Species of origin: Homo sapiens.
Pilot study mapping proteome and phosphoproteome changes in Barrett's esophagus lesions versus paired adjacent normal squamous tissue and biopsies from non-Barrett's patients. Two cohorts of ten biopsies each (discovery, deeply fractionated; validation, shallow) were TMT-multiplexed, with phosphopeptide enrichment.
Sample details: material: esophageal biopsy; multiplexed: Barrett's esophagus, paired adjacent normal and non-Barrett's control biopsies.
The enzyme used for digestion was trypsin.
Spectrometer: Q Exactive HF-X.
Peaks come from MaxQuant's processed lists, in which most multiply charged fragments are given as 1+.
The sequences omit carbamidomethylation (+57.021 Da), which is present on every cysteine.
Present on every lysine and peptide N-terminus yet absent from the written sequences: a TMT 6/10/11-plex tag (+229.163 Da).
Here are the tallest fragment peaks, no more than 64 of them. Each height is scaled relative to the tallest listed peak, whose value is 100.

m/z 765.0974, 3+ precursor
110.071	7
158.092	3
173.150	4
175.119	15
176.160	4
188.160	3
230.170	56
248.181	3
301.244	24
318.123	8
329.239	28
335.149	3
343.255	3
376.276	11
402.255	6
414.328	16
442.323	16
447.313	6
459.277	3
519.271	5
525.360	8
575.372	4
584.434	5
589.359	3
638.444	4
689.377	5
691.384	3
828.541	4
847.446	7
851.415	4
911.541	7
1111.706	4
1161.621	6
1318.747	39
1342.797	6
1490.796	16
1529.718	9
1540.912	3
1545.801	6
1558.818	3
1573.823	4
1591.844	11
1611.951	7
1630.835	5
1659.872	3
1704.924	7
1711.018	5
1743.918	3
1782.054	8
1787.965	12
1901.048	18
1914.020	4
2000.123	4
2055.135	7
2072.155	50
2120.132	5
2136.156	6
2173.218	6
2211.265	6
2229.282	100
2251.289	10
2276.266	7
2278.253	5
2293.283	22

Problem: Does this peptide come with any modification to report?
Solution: Yes, namely oxidation on M3.

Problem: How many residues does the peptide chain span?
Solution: 17 amino acid residues.

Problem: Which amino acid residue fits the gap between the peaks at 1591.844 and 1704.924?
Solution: The gap is 113.080, which matches leucine or isoleucine (L/I), residue mass 113.084.

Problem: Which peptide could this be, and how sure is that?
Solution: VIM[+15.9949]ITGDNKGTAVAICR (99%)

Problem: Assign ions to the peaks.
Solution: 158.092 = y1-NH3; 175.119 = y1; 230.170 = whole tag; 301.244 = a1; 318.123 = y2-NH3; 329.239 = b1; 335.149 = y2; 414.328 = a2; 442.323 = b2; 519.271 = y4; 525.360 = b3-CH4SO; 589.359 = b3; 638.444 = b4-CH4SO; 689.377 = y6; 847.446 = y8; 911.541 = b7-CH4SO; 1318.747 = y10; 1490.796 = y12; 1540.912 = b11-CH4SO; 1573.823 = y13-H2O; 1591.844 = y13; 1611.951 = b12-CH4SO; 1704.924 = y14; 1711.018 = b13-CH4SO; 1782.054 = b14-CH4SO; 1787.965 = y15-CH4SO; 1901.048 = y16-CH4SO; 2293.283 = precursor

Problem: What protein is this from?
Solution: Sarcoplasmic/endoplasmic reticulum calcium ATPase 2 (ATP2A2, P16615), residues 620 to 636.

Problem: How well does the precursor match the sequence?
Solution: The calculated m/z is 765.0973, so the error is +0.2 ppm.